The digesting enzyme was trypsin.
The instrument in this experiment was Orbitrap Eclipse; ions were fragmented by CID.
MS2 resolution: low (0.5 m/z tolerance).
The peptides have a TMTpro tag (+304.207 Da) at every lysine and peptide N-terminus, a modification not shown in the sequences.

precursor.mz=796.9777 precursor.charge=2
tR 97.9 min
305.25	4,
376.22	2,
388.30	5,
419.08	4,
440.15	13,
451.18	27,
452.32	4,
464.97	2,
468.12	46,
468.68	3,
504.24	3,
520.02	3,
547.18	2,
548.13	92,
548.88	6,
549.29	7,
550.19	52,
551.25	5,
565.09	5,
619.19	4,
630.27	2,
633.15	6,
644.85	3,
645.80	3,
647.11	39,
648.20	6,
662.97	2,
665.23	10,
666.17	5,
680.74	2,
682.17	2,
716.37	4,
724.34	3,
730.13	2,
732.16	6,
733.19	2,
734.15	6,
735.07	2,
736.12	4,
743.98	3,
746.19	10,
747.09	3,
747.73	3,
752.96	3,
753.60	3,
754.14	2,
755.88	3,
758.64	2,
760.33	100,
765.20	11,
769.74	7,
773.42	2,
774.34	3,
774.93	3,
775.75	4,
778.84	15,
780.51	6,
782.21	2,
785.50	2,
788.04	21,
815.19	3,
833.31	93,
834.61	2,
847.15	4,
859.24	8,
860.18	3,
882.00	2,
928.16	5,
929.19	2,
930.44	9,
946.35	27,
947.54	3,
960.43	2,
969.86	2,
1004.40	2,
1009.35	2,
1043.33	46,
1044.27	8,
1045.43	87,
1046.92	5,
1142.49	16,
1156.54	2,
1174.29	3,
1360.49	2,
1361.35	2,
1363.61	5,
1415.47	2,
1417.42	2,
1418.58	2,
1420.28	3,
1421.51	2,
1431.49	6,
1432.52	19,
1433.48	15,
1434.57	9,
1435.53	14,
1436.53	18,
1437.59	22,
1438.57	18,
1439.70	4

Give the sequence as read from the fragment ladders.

Precursor: m/z 796.9777; charge: 2+; neutral mass: 1591.941 Da.

y fragments, read from the C-terminus, starting with one water and one proton (19.018):
y1 451.18: +432.16 = K(+304.21)
y2 550.19: +99.01 = V
y3 665.23: +115.04 = D
y5 833.31: +168.08 = a gap that fits A + P (order open)
y6 946.35: +113.04 = L/I
y7 1045.43: +99.08 = V
The whole peptide (MH+) lies 547.52 above the last y ion, matching a gap that fits D + Q, or E + N, or G + W, or R + S, after taking off the terminal +304.21 (order open)

From the N-terminus, the b series, with one proton (1.007) as its origin:
b1 419.08: +418.07 = N with the terminal +304.21
b2 548.13: +129.05 = E
b3 647.11: +98.98 = V
b4 760.33: +113.22 = L/I
b(n) 1043.33: +283.00 = a gap that fits P + W (order open)
b(n) 1142.49: +99.16 = V
From the end of the b ladder to the whole peptide (MH+, less water): 432.45 = K(+304.21)

The steps fix NEVL[168.08]DVK, where a mass stands for residues that they leave open. Read L as L or I.

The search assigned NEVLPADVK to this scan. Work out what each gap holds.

168.08: PA, 168.090 by calculation
Peptide mass: 1591.943 Da (calculated).

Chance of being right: 99%
Ion assignments:
* 419.08 = b1
* 451.18 = y1
* 452.32 = y1 isotope
* 548.13 = b2
* 550.19 = y2
* 551.25 = y2 isotope
* 619.19 = a3
* 647.11 = b3
* 665.23 = y3
* 666.17 = y3 isotope
* 760.33 = b4
* 788.04 = precursor-H2O++
* 833.31 = y5
* 946.35 = y6
* 947.54 = y6 isotope
* 1043.33 = b7
* 1044.27 = b7 isotope
* 1045.43 = y7
* 1142.49 = b8
* 1156.54 = y8-H2O